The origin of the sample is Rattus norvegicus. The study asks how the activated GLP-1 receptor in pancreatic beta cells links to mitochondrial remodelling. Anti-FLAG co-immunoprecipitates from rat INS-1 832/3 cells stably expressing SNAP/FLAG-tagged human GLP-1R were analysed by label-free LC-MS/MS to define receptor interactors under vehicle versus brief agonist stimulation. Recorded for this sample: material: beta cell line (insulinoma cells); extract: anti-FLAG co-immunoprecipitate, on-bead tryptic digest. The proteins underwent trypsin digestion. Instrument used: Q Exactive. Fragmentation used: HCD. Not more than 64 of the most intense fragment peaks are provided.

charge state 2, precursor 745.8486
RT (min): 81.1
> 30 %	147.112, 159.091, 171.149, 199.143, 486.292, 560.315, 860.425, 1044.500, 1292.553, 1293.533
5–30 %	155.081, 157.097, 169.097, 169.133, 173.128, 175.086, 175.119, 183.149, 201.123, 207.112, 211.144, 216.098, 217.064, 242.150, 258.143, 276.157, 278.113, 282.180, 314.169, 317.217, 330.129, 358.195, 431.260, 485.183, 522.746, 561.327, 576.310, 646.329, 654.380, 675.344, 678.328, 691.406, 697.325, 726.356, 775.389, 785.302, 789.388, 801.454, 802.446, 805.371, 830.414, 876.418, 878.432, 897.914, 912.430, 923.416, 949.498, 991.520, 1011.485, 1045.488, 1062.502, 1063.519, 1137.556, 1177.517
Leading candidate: VVDDW[+15.9949]ANDGWGLK, 70%
Ions assigned: 147.112 = y(1), 317.217 = y(3), 560.315 = y(5), 675.344 = y(6), 789.388 = y(7), 860.425 = y(8), 1062.502 = y(9), 1177.517 = y(10), 1292.553 = y(11), 199.143 = b(2), 314.169 = b(3), 1044.500 = y(9)-H2O, 522.746 = y(9)-H2O 2+, 171.149 = a(2), 330.129 = internal VDD, 159.091 = imm W